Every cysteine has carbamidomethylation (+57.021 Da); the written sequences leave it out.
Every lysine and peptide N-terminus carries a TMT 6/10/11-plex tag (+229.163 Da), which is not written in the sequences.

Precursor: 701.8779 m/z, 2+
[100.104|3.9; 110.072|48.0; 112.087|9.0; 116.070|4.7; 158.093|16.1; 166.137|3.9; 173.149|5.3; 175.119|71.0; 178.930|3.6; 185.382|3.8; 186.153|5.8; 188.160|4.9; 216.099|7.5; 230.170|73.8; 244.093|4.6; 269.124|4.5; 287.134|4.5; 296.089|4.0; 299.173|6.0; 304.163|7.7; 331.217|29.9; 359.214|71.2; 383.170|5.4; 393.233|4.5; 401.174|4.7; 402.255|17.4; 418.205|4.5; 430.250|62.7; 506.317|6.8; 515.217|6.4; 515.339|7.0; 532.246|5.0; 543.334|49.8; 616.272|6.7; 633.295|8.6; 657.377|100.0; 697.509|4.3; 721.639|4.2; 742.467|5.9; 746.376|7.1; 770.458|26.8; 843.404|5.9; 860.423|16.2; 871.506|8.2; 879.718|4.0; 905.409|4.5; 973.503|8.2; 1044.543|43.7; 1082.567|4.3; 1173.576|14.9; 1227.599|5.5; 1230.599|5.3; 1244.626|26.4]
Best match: EAINITNNER (high, 99%)
Modified residues: only the fixed ones; Backbone bonds with an ion: 9 of 9; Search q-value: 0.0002; Protein: Casein kinase II subunit alpha' (CSNK2A2, P19784); Position in protein: 56-65; Species: Homo sapiens
What each peak is: 112.087 -> immonium R-NH3, 158.093 -> y1-NH3, 175.119 -> y1, 216.099 -> internal TN, 230.170 -> cleaved tag, 244.093 -> internal NE, 287.134 -> y2-NH3, 299.173 -> internal AIN, 304.163 -> y2, 331.217 -> a1, 359.214 -> b1, 401.174 -> y3-NH3, 402.255 -> a2, 418.205 -> y3, 430.250 -> b2, 515.217 -> y4-NH3, 515.339 -> a3, 532.246 -> y4, 543.334 -> b3, 616.272 -> y5-NH3, 633.295 -> y5, 657.377 -> b4, 742.467 -> a5, 746.376 -> y6, 770.458 -> b5, 860.423 -> y7, 871.506 -> b6, 973.503 -> y8, 1044.543 -> y9, 1082.567 -> b8-NH3

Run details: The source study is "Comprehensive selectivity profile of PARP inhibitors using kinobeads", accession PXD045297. The sample comes from Homo sapiens. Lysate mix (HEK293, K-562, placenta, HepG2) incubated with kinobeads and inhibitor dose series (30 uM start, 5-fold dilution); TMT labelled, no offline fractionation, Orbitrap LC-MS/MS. Recorded for this sample: material: lysate mix of HEK293, K-562, HepG2 cells and placenta; method: kinobeads pull-down, TMT labelled. enzyme=trypsin.